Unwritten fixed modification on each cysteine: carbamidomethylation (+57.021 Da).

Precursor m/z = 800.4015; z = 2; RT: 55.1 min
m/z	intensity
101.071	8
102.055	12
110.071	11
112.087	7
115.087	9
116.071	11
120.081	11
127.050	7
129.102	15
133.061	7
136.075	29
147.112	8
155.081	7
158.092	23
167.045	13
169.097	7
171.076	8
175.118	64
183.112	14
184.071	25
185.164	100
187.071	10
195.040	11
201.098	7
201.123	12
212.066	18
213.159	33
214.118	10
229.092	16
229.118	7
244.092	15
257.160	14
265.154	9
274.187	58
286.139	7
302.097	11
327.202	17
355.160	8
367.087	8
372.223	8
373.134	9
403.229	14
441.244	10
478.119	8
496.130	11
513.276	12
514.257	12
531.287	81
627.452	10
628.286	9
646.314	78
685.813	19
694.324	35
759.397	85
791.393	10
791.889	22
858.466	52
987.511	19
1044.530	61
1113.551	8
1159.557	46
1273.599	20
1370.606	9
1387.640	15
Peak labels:
175.12 y_1 +R
274.19 y_2 +V
403.23 y_3 +E
531.29 y_4 +Q
646.31 y_5 +D
759.40 y_6 +I
858.47 y_7 +V
987.51 y_8 +E
1044.53 y_9 +G
1159.56 y_10 +N(+0.98)
1273.60 y_11 +N
1387.64 y_12 +N
694.32 y_12 2+
213.16 b_2 +LV
327.20 b_3 +N
441.24 b_4 +N
158.09 y_1-NH3
257.16 y_2-NH3
513.28 y_4-H2O
514.26 y_4-NH3
1370.61 y_12-NH3
685.81 y_12-NH3 2+
185.16 a_2
791.39 precursor-H2O 2+
791.89 precursor-NH3 2+
187.07 int. GE
201.10 int. NN-CO
201.12 int. EV-CO
214.12 int. VN
229.09 int. NN
229.12 int. EV
244.09 int. DQ
286.14 int. GEV
302.10 int. N(+0.98)GE
373.13 int. DQE
101.07 Imm-Q
102.06 Imm-E
112.09 Imm-R-NH3
Ranking:
* LVNNN(+0.98)GEVIDQEVR (prob. 0.99)
Elemental formula: C66H110N20O26
Calculated mass: 1598.7900 Da
Explained intensity: 78%
Cleavages seen: 12 of 13
Protein's organism: Brugia malayi
Measured neutral mass: 1598.788 Da
Stretches of unproven order: L1-V2

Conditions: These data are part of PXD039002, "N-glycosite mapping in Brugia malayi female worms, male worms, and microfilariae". Sample: Brugia malayi. Experimental condition: material: microfilariae; time: microfilariae; treatment: PNGase F deglycosylation in 18O water; extract: total tryptic peptides (no enrichment). enzyme=trypsin. The mass spectrometer used was Q Exactive, with HCD as the fragmentation method.